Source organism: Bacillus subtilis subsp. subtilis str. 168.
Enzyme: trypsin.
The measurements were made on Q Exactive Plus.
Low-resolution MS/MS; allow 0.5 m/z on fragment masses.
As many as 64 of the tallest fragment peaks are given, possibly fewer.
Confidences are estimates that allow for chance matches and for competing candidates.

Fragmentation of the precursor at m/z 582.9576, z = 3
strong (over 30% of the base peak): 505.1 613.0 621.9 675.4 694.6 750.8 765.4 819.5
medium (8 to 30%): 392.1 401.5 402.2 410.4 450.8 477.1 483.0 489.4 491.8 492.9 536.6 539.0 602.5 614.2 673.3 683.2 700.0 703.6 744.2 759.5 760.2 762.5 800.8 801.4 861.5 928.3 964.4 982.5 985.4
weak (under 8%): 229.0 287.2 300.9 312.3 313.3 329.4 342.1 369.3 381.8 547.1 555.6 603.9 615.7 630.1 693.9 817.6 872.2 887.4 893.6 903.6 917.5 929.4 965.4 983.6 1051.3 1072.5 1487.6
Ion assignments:
313.3  y3-H2O
342.1  b3
381.8  y8++
401.5  y9-H2O++
410.4  y9++
483.0  y10-H2O++
489.4  y5
491.8  y10++
536.6  b9++
602.5  b5
613.0  y12-H2O++
621.9  y12++
673.3  b12++
675.4  y7
694.6  y13-H2O++
700.0  b13-H2O++
703.6  y13++
744.2  b14++
760.2  y14++
762.5  y8
765.4  b6
800.8  b15++
817.6  y15++
819.5  y9
928.3  b7
929.4  b7 iso1
982.5  y10
983.6  y10 iso1
985.4  b8
1072.5  b9
1487.6  b14
Peptide call: LDIYPYYGSDASAAIK (99%)
Elemental formula: C81H119N17O26
Precursor mass error: -0.1 ppm
Bonds covered: 13 of 15
Source protein: Putative aminopeptidase YhfE (yhfE, O07603)
Residues: 287-302
Species: Bacillus subtilis
Measured neutral mass: 1745.851 Da